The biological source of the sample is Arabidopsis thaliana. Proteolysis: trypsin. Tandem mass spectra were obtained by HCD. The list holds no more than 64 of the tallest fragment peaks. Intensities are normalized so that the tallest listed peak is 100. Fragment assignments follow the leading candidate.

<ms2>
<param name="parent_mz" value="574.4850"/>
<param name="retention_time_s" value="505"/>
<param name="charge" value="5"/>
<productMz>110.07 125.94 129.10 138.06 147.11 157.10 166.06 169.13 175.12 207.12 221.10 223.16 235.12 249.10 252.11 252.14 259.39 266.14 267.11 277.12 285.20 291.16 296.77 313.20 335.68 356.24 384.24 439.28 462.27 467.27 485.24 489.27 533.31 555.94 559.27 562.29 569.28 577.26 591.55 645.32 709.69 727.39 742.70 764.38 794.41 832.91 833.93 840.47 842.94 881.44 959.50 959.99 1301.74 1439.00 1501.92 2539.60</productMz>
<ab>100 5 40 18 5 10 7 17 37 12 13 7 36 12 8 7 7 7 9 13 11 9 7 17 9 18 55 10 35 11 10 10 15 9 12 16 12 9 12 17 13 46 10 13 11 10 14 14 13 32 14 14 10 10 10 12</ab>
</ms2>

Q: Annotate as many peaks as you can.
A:
110.07: imm(H)
129.10: int(GV-CO)
157.10: int(GV)
175.12: y1
207.12: int(HP-CO)
235.12: int(HP)
249.10: int(EH-H2O)
252.11: int(NH)
266.14: b5++
267.11: int(EH)
285.20: a3
313.20: b3
335.68: y6++
356.24: a4
384.24: b4
462.27: y4
467.27: b5-CH4SO
489.27: y9++
533.31: y5
645.32: b6
709.69: y20+++
727.39: y7
764.38: y15++
832.91: y16++
840.47: y8
881.44: y17++

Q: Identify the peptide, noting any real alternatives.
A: RGVAM(+15.99)NPVEHPHGGGNHQHIGHASTVR
Est. probability: 99%
Alternative assignments: -